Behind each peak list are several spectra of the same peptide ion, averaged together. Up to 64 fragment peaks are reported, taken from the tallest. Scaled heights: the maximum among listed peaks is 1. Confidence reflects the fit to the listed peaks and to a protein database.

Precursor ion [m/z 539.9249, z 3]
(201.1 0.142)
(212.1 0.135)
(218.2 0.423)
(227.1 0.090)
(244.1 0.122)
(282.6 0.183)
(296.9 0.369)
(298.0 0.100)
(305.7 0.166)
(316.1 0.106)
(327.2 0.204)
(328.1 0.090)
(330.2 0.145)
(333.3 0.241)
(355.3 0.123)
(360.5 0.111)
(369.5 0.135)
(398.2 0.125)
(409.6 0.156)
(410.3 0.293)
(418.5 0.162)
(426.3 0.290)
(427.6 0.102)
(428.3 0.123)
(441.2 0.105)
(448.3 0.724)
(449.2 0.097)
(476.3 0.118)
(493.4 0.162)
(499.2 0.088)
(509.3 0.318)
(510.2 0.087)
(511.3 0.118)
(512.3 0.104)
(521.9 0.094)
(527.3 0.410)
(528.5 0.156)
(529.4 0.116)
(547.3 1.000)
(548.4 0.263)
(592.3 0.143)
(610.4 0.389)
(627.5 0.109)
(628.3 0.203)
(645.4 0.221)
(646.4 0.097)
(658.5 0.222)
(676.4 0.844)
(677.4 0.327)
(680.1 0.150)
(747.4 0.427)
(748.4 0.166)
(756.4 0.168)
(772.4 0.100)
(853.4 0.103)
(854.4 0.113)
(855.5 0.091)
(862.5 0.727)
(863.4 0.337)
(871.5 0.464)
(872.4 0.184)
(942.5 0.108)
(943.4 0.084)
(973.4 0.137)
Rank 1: VPTGATTQDAEVDDAK [confident]
Share of listed intensity explained: 59% | Protein: L-asparaginase 2 (ansB, P00805) | Protein's organism: Escherichia coli | Stretches of unproven order: V1-G4, T7-Q8, A15-K16
Fragment annotation: y5 = 547.3, y6 = 676.4, y8 = 862.5, y4 = 448.3, b9 = 871.5, y7 = 747.4, y2 = 218.2, b6 = 527.3, b7-H2O = 610.4, y8 iso1 = 863.4, y6 iso1 = 677.4, b6-H2O = 509.3, b5 = 426.3, y5 iso1 = 548.4, y3 = 333.3, b9 iso1 = 872.4, b8 = 756.4, y7 iso1 = 748.4, y2-NH3 = 201.1, b4 = 355.3, b10 = 942.5, y4 iso1 = 449.2, b6-H2O iso1 = 510.2

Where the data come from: Sampled organism(s): Escherichia coli. The peptide ions were fragmented by HCD. MS2 resolution: low (0.5 m/z tolerance).